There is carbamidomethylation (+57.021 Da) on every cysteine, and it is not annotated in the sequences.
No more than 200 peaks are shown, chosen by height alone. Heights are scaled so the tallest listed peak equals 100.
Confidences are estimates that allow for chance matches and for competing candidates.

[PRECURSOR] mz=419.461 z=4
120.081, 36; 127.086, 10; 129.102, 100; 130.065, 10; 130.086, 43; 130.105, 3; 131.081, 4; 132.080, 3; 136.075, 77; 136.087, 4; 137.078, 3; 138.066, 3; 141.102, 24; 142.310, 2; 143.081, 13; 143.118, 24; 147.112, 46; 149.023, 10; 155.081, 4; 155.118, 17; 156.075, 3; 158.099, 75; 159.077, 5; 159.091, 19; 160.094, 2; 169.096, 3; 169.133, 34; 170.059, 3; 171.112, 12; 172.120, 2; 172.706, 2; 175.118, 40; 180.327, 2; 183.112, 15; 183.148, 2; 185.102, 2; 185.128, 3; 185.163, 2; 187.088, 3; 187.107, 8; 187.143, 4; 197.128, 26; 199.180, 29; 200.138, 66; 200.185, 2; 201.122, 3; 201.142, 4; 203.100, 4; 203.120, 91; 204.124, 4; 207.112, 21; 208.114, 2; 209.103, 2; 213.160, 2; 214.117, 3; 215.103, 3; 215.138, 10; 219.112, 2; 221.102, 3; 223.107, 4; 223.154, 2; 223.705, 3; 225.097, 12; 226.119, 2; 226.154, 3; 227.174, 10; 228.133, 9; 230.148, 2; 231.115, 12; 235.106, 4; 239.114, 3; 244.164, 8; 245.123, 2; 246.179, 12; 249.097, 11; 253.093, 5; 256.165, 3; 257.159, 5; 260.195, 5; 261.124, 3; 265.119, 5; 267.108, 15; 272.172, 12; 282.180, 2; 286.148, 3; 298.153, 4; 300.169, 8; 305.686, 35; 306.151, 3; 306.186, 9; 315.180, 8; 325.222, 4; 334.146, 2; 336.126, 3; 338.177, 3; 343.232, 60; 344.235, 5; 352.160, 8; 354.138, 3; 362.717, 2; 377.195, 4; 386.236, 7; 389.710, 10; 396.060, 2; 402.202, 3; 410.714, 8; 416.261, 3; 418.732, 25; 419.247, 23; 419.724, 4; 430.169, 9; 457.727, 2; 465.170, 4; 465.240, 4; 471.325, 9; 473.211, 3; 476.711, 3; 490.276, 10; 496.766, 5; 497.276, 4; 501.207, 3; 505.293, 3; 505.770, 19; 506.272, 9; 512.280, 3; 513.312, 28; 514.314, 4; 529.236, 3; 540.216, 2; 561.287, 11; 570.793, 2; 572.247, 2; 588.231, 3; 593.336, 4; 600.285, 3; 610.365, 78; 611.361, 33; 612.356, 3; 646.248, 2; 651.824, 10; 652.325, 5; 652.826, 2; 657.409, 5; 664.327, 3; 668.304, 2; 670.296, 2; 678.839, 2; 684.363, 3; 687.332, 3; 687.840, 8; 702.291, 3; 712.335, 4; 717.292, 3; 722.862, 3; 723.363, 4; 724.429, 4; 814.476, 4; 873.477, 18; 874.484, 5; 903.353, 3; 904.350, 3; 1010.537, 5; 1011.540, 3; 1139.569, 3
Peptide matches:
- MVAAYEHSEWKPVK (prob. 99%)
Modifications: none
Intensity explained: 36%
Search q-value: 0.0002
Protein: RING finger protein 17 (Rnf17, Q99MV7)
Species: Mus musculus
Labelled peaks: 129.102 y(1)-H2O; 130.086 y(1)-NH3; 130.105 y(1)-H2O M+1; 136.075 imm. Y; 137.078 imm. Y M+1; 147.112 y(1); 159.091 imm. W; 160.094 imm. W M+1; 172.120 y(3)^2; 203.120 a(2); 204.124 a(2) M+1; 231.115 b(2); 246.179 y(2); 325.222 y(3)-H2O; 336.126 internal EHS-H2O; 343.232 y(3); 344.235 y(3) M+1; 354.138 internal EHS; 430.169 internal YEH; 471.325 y(4); 496.766 y(8)-H2O^2; 501.207 internal AYEH; 505.770 y(8)^2; 506.272 y(8)^2 M+1; 540.216 internal HSEW; 561.287 y(9)-H2O^2; 651.824 y(10)^2; 652.325 y(10)^2 M+1; 652.826 y(10)^2 M+2; 657.409 y(5); 722.862 y(12)^2; 723.363 y(12)^2 M+1; 873.477 y(7); 874.484 y(7) M+1; 1010.537 y(8); 1011.540 y(8) M+1; 1139.569 y(9)

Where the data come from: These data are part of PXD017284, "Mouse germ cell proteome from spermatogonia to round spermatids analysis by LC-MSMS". This sample is of Mus musculus origin. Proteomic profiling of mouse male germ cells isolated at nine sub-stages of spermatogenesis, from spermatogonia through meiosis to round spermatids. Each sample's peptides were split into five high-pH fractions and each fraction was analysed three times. Sample conditions: material: male germ cells; fraction: fraction 3. Enzyme: trypsin. Precursors were fragmented using HCD; instrument: Q Exactive HF.